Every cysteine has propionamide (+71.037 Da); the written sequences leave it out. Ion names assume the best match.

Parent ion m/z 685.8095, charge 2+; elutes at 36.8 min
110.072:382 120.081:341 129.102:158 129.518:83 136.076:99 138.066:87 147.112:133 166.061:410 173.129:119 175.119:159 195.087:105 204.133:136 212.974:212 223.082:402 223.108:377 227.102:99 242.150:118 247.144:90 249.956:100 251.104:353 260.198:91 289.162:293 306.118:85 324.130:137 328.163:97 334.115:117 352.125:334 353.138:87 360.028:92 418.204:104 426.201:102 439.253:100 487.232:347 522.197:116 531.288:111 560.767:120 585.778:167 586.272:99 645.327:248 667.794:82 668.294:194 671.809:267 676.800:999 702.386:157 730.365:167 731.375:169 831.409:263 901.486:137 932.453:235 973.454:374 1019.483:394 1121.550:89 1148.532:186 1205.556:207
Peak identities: imm. H at 110.07 | a1 at 138.07 | b1 at 166.06 | y1 at 175.12 | a2 at 195.09 | b2 at 223.08 | y2 at 289.16 | a3 at 324.13 | b3-H2O at 334.12 | b3 at 352.13 | y3 at 418.20 | b5-H2O at 522.20 | y4 at 531.29 | y5 at 645.33 | precursor-H2O²⁺ at 676.80 | y6 at 831.41 | y7 at 932.45 | y8 at 1019.48 | y9 at 1148.53 | y10 at 1205.56
First choice: (+27.99)-HGESTWNLENR
Assignment confidence: fairly confident, 90%
Also possible: nothing close
Mods: formylation on the N-terminus
Mass error: +2.4 ppm
Bonds covered: 10 of 10
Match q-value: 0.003
Measured neutral mass: 1369.604 Da

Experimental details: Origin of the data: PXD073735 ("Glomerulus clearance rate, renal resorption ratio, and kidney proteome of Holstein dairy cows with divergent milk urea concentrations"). The sample comes from Bos taurus. The protease here was trypsin. The spectra were recorded on Q Exactive HF.